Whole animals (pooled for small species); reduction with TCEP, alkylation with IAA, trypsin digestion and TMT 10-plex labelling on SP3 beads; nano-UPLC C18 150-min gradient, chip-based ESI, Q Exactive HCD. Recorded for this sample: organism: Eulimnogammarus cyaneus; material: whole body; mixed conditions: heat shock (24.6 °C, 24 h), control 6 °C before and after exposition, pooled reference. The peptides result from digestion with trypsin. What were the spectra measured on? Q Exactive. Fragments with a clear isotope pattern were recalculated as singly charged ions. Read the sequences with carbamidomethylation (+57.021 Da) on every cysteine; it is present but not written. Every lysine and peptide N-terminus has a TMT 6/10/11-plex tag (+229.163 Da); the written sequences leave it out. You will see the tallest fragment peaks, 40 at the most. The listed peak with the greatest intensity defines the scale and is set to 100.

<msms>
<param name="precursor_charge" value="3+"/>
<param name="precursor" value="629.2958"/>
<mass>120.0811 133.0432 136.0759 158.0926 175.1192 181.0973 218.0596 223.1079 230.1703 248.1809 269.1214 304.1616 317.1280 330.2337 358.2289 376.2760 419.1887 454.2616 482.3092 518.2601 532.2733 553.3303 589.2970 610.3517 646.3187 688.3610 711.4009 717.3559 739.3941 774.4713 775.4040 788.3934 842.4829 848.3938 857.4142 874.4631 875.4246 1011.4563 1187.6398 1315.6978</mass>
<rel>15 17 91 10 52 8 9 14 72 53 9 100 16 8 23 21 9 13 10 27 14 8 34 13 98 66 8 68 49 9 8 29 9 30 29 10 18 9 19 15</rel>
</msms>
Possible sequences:
1. QCAGAASYCGVLDER: near certain
Formula: C74[13C]4H125N22[15N]O27S2
Bond coverage: 13 of 14
Fragment annotation:
133.0432: imm C(cam)
136.0759: imm Y
158.0926: y1-NH3
175.1192: y1
218.0596: internal CG
230.1703: intact tag
304.1616: y2
317.1280: internal CGV
330.2337: a1
358.2289: b1
419.1887: y3
518.2601: b2
532.2733: y4
589.2970: b3
646.3187: b4
688.3610: y6
717.3559: b5
788.3934: b6
848.3938: y7
857.4142: b7-H2O
875.4246: b7
1011.4563: y8